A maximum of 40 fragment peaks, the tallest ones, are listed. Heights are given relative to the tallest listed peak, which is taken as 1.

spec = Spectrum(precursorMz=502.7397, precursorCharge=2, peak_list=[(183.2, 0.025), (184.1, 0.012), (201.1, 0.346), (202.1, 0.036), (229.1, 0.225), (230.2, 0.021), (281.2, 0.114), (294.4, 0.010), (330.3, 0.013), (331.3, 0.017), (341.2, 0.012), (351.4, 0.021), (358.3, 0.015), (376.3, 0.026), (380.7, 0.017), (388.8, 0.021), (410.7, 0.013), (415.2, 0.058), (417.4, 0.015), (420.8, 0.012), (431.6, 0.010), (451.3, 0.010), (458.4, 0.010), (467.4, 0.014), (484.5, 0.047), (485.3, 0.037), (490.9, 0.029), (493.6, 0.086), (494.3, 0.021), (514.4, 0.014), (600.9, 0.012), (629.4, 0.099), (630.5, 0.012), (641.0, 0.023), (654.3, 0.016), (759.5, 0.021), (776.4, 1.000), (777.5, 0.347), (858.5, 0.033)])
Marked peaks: y3 +GFK 351.4, y5 +DY 629.4, y6 +F 776.4, y6 2+ 388.8, b2 +DI 229.1, b3 +F 376.3, b7 858.5, y6-NH3 759.5, a2 201.1, precursor-H2O 2+ 493.6, y5 iso1 630.5, y6 iso1 777.5
Top hit: DIFDYGFK (99%)
Mods: none
Precursor mass error: -0.2 ppm
Explained intensity: 78%
Cleavages seen: 4 of 7
Neutral mass: 1003.465 Da
Order not shown by the fragments: D1-I2, D4-Y5, G6-F7

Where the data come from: Organisms in this study: Bathymodiolus thermophilus and Bathymodiolus azoricus. Sample conditions: material: gill tissue. Enzyme: trypsin. Expect fragment mass errors of up to 0.5 m/z.